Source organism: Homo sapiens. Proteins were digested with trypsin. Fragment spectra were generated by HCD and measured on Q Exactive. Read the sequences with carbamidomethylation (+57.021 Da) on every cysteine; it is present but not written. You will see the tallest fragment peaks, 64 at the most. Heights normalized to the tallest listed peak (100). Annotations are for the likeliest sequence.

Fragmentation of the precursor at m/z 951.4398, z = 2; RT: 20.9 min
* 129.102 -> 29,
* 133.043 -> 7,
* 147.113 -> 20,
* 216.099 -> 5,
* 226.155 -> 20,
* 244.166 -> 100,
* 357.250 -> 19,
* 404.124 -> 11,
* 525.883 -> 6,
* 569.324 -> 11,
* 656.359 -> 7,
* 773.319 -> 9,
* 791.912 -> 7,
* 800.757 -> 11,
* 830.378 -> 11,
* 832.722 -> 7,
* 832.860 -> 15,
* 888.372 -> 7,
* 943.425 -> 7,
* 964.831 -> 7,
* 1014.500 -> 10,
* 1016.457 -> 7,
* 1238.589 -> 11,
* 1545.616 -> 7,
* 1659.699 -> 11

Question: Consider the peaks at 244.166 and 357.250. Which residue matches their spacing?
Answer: A difference of 113.084 is observed; it matches leucine or isoleucine (L/I), residue mass 113.084.

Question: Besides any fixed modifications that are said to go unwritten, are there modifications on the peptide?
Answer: Modifications to report: none.

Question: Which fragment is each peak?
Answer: 147.113 -> y1 +K | 244.166 -> y2 +P | 357.250 -> y3 +L | 569.324 -> y5 +PD | 656.359 -> y6 +S | 1014.500 -> y9 +KDD | 1238.589 -> y11 +SH | 404.124 -> b3 +NEC | 888.372 -> b7 | 1016.457 -> b8 +K | 1545.616 -> b13 | 773.319 -> b13^2 | 129.102 -> y1-H2O | 226.155 -> y2-H2O | 216.099 -> a2 | 133.043 -> immonium C(cam)

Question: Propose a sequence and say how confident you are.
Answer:
* NECFLSHKDDSPDLPK 99%

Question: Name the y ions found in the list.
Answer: y1, y2, y3, y5, y6, y9 and y11.

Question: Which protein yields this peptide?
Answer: Albumin (ALB, P02769, Bos taurus), residues 123 to 138.

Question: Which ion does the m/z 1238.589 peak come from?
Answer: The ion at m/z 1238.589 is y11, corresponding to the last 11 residues (SHKDDSPDLPK), charge 1+.